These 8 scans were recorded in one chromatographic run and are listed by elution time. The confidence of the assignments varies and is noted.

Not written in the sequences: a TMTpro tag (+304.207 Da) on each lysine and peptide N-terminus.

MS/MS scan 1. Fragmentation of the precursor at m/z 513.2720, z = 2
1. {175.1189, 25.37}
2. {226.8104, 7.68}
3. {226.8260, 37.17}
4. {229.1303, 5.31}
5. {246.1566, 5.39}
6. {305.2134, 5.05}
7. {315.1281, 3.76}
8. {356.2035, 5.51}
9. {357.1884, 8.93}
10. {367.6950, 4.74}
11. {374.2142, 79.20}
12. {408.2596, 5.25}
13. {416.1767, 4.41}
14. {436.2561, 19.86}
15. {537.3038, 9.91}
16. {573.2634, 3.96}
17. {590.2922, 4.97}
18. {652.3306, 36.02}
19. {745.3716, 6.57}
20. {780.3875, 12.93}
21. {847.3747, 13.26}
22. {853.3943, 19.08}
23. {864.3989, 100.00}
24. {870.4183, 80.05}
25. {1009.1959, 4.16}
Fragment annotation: 175.1189 [y1]; 229.1303 [y2-NH3]; 246.1566 [y2]; 305.2134 [intact tag]; 315.1281 [internal DGAA]; 356.2035 [y4-H2O]; 357.1884 [y4-NH3]; 374.2142 [y4]; 408.2596 [a1]; 436.2561 [b1]; 537.3038 [b2]; 573.2634 [y6-NH3]; 590.2922 [y6]; 652.3306 [b3]; 780.3875 [b5]
Candidates:
* MTDGAAR | near certain, 98%
Share of listed intensity explained: 46%; Protein: Probable acyl-CoA dehydrogenase (Bd2924, Q6MJ59); Species: Bdellovibrio bacteriovorus; Measured neutral mass: 1024.529 Da

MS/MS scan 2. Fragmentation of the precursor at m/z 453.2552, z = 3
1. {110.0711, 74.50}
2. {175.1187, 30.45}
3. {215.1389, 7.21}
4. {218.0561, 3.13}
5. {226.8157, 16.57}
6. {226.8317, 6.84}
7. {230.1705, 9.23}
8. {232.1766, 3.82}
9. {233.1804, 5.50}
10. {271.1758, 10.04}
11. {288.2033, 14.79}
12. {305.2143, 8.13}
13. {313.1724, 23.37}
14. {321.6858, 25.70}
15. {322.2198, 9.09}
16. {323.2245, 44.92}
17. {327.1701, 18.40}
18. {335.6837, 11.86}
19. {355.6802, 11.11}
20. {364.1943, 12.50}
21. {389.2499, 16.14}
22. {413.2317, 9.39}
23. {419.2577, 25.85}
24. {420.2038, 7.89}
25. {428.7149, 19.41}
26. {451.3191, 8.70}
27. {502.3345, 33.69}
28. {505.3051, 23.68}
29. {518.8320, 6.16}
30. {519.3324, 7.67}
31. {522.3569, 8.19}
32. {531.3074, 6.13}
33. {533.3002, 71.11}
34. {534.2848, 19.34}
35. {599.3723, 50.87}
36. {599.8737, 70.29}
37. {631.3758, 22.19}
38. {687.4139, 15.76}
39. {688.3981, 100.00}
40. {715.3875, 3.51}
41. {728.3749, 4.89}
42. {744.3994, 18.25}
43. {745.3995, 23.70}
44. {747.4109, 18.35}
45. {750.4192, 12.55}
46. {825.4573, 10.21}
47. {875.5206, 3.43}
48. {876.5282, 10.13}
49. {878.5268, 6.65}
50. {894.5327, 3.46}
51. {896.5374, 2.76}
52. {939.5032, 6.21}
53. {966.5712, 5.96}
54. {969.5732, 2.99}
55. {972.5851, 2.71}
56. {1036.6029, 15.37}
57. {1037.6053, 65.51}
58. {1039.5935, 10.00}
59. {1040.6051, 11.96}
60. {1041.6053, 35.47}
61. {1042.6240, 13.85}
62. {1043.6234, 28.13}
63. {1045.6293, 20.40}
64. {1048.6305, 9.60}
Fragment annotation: 110.0711 [immonium H]; 175.1187 [y1]; 215.1389 [internal IT]; 271.1758 [y2-NH3]; 288.2033 [y2]; 305.2143 [intact tag]; 327.1701 [b3-NH3(2+)]; 335.6837 [b3(2+)]; 355.6802 [b4-NH3(2+)]; 364.1943 [b4(2+)]; 389.2499 [y3]; 413.2317 [y7(2+)]; 419.2577 [b1]; 420.2038 [b5-NH3(2+)]; 428.7149 [b5(2+)]; 502.3345 [y4]; 505.3051 [a2]; 533.3002 [b2]; 631.3758 [y5]; 688.3981 [y6]; 825.4573 [y7]; 939.5032 [y8]
Candidates:
* NNHGQ[+0.9840]ITIR | near certain, 99%
Share of listed intensity explained: 45%; Protein: Large ribosomal subunit protein uL2 (rplB, Q6MJ17); Species: Bdellovibrio bacteriovorus; Measured neutral mass: 1356.744 Da

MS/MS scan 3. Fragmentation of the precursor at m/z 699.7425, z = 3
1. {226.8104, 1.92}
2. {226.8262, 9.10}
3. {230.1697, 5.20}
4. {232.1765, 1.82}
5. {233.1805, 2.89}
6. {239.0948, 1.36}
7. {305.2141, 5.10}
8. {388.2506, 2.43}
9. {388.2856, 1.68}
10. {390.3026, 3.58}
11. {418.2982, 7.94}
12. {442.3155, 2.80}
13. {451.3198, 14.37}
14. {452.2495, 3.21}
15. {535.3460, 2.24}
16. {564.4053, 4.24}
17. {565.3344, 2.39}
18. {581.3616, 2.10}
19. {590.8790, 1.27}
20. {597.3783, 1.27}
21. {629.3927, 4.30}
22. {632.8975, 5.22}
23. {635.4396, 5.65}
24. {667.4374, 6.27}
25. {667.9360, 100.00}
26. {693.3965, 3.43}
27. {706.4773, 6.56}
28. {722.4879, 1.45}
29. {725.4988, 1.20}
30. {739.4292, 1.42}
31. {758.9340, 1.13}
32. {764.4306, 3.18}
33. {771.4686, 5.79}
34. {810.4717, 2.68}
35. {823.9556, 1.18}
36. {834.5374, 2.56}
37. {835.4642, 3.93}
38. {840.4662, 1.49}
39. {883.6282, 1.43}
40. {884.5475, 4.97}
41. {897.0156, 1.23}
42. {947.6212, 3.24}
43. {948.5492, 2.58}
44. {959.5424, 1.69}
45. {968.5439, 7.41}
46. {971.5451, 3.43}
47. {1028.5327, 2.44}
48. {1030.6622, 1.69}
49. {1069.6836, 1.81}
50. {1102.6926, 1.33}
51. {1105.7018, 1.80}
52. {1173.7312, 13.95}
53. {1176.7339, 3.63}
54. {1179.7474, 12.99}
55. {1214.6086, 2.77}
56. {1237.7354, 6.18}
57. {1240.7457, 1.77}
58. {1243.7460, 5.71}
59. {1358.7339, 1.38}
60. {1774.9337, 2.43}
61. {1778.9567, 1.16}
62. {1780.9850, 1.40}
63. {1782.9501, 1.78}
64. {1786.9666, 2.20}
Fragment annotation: 305.2141 [intact tag]; 390.3026 [a1]; 418.2982 [b1]; 442.3155 [y2(2+)]; 451.3198 [y1]; 535.3460 [y4(2+)]; 581.3616 [b2]; 739.4292 [b4]; 758.9340 [y8(2+)]; 810.4717 [b5]; 823.9556 [b9(2+)]; 840.4662 [y9(2+)]; 883.6282 [y2]; 1028.5327 [b6]; 1069.6836 [y4]; 1214.6086 [b8]
Candidates:
* IYGTAW[+31.9898]ADKK | very likely, 90%
Share of listed intensity explained: 17%; Measured neutral mass: 2096.206 Da

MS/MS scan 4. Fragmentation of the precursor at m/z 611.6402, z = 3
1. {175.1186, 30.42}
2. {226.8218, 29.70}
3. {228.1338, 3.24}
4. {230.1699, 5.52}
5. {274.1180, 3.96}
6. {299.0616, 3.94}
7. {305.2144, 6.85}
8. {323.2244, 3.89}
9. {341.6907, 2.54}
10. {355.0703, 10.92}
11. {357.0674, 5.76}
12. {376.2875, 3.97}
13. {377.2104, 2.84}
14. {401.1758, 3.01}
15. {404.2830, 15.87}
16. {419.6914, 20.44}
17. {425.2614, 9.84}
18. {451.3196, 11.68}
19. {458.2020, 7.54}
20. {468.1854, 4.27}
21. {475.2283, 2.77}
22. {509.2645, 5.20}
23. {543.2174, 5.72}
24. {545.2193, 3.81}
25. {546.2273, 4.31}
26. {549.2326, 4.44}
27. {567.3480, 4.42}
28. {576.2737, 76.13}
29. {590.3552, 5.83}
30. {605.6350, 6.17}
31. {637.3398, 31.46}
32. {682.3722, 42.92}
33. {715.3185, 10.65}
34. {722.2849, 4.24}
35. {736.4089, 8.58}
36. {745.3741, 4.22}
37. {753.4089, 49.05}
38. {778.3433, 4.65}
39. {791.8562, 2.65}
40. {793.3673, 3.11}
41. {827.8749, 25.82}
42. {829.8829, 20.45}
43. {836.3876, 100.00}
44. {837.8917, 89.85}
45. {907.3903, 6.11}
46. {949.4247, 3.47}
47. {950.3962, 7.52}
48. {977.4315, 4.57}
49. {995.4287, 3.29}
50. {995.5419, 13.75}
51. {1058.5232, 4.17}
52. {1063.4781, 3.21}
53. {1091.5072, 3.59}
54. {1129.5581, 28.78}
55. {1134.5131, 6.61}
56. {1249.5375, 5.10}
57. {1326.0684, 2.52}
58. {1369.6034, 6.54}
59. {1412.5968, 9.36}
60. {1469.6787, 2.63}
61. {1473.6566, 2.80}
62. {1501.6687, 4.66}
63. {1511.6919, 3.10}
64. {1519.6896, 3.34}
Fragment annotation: 175.1186 [y1]; 305.2144 [intact tag]; 376.2875 [a1]; 404.2830 [b1]; 419.6914 [y7(2+)]; 567.3480 [b2]; 576.2737 [y10(2+)]; 605.6350 [prec-H2O(3+)]; 682.3722 [b3]; 715.3185 [y12(2+)]; 722.2849 [y6-NH3]; 753.4089 [b4]; 950.3962 [y8-NH3]; 995.5419 [b6]; 1063.4781 [y9-NH3]; 1134.5131 [y10-NH3]; 1249.5375 [y11-NH3]; 1412.5968 [y12-NH3]
Candidates:
* VYDALEVQNGNER with a sodium ion in place of a proton (+21.982 Da); the site is not settled | very likely, 90%
Measured neutral mass: 1831.899 Da

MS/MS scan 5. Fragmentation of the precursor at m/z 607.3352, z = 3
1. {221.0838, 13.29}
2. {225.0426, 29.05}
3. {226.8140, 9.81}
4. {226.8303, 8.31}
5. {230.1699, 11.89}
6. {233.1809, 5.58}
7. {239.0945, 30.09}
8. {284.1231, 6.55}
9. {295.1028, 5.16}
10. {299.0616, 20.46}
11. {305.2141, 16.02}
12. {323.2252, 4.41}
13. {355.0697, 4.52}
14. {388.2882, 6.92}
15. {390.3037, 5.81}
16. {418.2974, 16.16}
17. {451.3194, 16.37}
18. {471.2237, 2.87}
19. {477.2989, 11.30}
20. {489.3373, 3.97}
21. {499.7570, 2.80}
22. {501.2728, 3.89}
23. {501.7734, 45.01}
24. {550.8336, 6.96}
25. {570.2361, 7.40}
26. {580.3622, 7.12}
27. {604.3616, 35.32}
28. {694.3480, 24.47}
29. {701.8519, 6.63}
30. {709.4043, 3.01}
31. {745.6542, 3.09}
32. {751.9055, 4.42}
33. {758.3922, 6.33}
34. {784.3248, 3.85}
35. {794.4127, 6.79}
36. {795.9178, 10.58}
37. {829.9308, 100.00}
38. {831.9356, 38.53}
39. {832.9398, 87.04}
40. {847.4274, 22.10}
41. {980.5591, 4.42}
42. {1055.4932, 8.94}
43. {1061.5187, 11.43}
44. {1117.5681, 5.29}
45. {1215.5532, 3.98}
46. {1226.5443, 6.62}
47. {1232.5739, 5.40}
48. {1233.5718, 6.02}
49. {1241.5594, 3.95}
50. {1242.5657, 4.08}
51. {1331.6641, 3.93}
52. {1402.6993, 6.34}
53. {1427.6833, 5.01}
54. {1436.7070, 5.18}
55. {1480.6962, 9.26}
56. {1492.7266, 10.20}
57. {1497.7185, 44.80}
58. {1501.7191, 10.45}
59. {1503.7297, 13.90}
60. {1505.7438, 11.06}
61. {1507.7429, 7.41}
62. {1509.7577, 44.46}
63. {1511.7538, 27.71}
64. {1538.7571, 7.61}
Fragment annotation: 305.2141 [intact tag]; 390.3037 [a1]; 418.2974 [b1]; 451.3194 [y1]; 489.3373 [b2]; 580.3622 [y2]; 604.3616 [b3]; 701.8519 [y10(2+)]; 709.4043 [y3]; 980.5591 [y6]; 1117.5681 [y7]; 1331.6641 [y9]; 1402.6993 [y10]
Candidates:
* LADVDSAIEEK, carrying a sodium ion in place of a proton (+21.982 Da) at an undetermined site | toss-up, 40%
* none of these | toss-up, 60%
Measured neutral mass: 1818.984 Da

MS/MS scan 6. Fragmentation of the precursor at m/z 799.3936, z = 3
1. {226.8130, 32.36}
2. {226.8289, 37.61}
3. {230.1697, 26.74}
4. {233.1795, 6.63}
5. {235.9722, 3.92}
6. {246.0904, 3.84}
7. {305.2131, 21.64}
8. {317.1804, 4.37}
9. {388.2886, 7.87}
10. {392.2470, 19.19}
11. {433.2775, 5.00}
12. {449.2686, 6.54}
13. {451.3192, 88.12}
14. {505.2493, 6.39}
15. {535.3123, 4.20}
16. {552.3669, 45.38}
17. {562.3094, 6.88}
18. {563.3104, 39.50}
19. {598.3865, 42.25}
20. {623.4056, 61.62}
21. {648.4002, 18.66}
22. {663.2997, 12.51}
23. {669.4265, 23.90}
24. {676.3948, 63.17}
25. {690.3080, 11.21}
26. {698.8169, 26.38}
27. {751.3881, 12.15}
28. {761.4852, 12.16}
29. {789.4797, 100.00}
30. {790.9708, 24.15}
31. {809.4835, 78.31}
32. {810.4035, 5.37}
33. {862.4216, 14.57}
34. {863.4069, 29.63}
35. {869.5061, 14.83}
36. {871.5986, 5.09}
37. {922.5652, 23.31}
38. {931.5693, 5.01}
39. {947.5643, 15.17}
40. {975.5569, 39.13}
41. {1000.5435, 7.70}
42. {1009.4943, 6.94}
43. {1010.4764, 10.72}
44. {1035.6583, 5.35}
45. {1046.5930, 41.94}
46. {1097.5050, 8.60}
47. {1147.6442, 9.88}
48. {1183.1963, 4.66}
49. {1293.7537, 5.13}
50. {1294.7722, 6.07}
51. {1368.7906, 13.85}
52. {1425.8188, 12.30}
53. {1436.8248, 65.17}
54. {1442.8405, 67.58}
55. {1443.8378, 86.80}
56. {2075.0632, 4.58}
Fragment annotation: 305.2131 [intact tag]; 433.2775 [b1]; 451.3192 [y1]; 562.3094 [b2]; 598.3865 [y2]; 669.4265 [y3]; 863.4069 [b5]; 869.5061 [y5]; 1000.5435 [y6]; 1010.4764 [b6]; 1097.5050 [b7]
Candidates:
* QEDAN[+0.9840]FSNNAMAEAFK | toss-up, 50%
* QEDANFSNN[+0.9840]AMAEAFK | long shot, 20%
* QEDANFSN[+0.9840]NAMAEAFK | long shot, 20%
These differ only in where the modification sits.
Measured neutral mass: 2395.159 Da

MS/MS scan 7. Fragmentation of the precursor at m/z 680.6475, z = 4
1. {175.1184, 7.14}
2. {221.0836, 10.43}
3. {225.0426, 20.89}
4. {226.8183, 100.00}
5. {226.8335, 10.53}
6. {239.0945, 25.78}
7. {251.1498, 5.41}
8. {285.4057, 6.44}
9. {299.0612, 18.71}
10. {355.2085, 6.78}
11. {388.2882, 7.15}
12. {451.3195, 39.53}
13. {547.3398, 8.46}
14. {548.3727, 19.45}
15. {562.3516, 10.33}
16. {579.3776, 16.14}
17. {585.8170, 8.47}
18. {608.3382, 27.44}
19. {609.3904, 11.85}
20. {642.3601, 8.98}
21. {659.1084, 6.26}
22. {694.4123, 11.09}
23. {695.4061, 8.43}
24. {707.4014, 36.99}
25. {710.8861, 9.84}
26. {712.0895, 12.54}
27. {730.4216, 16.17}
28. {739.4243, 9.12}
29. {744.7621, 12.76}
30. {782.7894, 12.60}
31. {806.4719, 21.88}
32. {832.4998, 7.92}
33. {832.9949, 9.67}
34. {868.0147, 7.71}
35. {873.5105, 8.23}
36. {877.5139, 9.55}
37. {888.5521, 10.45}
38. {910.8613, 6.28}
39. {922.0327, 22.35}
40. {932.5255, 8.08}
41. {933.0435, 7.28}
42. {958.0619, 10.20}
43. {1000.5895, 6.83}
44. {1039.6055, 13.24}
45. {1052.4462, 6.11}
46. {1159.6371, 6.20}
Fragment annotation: 451.3195 [y1]; 585.8170 [y8(2+)]; 608.3382 [b3]; 609.3904 [y3]; 642.3601 [y9(2+)]; 707.4014 [b4]; 710.8861 [y10(2+)]; 806.4719 [b5]; 873.5105 [y5]; 877.5139 [b6]; 922.0327 [y14(2+)]
Candidates:
* TMAVVAPLVLHLPAEEIASK, carrying a sodium ion in place of a proton (+21.982 Da) at an undetermined site | very likely, 90%
Measured neutral mass: 2718.561 Da

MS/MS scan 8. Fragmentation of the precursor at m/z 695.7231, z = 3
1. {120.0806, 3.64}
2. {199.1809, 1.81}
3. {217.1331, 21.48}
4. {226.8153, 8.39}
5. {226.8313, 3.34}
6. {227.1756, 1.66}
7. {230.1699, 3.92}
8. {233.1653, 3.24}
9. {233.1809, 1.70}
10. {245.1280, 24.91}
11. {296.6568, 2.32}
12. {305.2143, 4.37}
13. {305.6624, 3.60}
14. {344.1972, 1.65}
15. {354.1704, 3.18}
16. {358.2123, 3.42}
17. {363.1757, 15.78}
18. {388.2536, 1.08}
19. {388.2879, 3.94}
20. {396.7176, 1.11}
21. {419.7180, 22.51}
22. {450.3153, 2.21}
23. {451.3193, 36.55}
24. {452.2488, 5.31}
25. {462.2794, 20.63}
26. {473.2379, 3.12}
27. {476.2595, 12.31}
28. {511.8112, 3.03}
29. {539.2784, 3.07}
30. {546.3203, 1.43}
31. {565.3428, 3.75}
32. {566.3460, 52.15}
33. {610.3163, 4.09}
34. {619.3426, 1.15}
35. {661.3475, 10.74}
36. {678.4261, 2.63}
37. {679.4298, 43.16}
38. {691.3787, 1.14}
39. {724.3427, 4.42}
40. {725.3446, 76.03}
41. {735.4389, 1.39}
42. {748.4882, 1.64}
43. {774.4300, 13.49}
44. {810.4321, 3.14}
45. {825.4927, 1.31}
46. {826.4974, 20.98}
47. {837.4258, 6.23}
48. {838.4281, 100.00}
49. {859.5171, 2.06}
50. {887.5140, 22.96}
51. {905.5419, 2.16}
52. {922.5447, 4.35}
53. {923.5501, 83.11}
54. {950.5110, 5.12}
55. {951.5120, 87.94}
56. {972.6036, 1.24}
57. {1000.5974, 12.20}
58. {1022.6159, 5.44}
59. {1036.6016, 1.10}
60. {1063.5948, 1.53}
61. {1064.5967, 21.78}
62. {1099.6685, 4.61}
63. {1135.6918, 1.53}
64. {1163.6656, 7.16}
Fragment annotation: 305.2143 [intact tag]; 452.2488 [b1]; 546.3203 [b3-CH4SO]; 610.3163 [b3]; 774.4300 [b5-CH4SO]; 810.4321 [a5]; 838.4281 [b5]; 887.5140 [b6-CH4SO]; 951.5120 [b6]
Candidates:
* M[+15.9949]GTIDLRVDYLRPGR picked at isotope +3 | long shot, 35%
* none of these | likely, 65%
Measured neutral mass: 2084.147 Da (M+3 peak)

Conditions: The enzyme used for digestion was trypsin. The instrument in this experiment was Orbitrap Fusion Lumos.